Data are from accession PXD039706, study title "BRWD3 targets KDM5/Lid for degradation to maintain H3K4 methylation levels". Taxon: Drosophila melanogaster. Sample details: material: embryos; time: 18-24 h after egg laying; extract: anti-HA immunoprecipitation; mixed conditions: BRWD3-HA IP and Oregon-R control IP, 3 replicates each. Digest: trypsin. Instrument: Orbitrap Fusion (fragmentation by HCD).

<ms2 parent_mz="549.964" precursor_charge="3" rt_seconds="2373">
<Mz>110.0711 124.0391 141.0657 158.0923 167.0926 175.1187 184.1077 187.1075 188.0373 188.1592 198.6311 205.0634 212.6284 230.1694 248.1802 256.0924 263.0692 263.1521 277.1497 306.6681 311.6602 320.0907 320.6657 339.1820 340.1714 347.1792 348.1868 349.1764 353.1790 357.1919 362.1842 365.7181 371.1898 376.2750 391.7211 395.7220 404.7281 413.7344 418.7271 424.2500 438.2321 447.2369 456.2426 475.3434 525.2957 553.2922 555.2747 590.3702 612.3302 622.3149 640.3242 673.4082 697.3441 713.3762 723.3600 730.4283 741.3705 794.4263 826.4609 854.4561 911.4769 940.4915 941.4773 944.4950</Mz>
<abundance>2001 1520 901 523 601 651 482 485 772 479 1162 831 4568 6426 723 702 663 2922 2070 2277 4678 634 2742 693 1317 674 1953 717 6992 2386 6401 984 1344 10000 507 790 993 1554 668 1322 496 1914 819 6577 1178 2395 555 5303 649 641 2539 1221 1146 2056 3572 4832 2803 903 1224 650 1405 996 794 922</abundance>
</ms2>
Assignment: (tmt)-H(cam)ESTLGM(ox)DVK(tmt)
Certainty: very likely
Theoretical neutral mass: 1646.8704 Da; Matched intensity: 69%; Measured neutral mass: 1646.870 Da
What each peak is:
110.0711 → imm H
205.0634 → int GM(ox)
212.6284 → b1++
230.1694 → tag ion
263.0692 → int M(ox)D
277.1497 → b2++
311.6602 → b3-H2O++
320.0907 → int GM(ox)D
320.6657 → b3++
362.1842 → b4-H2O++
371.1898 → b4++
376.2750 → y1
418.7271 → b5-H2O++
424.2500 → b1
447.2369 → b6-H2O++
456.2426 → b6++
475.3434 → y2
525.2957 → a2
553.2922 → b2
590.3702 → y3
612.3302 → a3
622.3149 → b3-H2O
640.3242 → b3
673.4082 → y4-CH4SO
713.3762 → a4
723.3600 → b4-H2O
730.4283 → y5-CH4SO
741.3705 → b4
794.4263 → y5
826.4609 → a5
854.4561 → b5
911.4769 → b6